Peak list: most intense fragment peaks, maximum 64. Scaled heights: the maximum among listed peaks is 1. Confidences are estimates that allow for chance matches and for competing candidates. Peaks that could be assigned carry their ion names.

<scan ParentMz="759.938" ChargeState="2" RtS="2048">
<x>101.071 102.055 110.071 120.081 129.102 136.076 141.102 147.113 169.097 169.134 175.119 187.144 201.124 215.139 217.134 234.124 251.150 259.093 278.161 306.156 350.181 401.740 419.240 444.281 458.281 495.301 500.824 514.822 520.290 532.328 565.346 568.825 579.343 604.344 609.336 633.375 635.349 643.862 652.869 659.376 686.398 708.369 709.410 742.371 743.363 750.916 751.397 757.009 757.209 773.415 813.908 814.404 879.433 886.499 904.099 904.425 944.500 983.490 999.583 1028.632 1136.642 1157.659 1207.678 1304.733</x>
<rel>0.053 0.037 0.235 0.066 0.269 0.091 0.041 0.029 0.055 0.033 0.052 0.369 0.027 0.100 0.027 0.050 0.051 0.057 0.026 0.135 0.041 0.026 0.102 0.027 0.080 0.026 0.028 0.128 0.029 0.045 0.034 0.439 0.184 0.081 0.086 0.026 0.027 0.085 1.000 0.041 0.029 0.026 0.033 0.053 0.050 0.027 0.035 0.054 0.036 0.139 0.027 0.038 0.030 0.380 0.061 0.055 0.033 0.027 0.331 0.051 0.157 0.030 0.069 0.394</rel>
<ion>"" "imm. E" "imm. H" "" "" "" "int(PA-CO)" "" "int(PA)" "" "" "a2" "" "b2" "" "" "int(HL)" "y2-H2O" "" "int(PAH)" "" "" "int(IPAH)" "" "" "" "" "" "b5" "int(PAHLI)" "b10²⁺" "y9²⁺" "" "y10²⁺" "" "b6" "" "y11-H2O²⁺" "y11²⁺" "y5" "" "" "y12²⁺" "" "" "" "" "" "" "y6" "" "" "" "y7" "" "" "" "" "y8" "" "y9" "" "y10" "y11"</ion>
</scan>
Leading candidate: TIPAHLINRLLEE
Assignment confidence: 0.99
Modified residues: none | Theoretical neutral mass: 1517.8566 Da | Bonds covered: 9 of 12 | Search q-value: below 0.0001 | Source protein: biotin--[biotin carboxyl-carrier protein] ligase (Amuc_0205, B2UMA0) | Observed mass: 1517.861 Da | Order taken from the database: R9-L10, L11-E13

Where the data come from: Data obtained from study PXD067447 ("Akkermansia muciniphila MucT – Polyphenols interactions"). organism=Akkermansia muciniphila ATCC BAA-835. Experimental condition: strain: MucT (ATCC BAA-835); material: cells; medium: basal medium; treatment: vehicle control; time: 21 h. The proteins had been digested by trypsin. The spectra come from Orbitrap Exploris 480, and fragmentation was by HCD.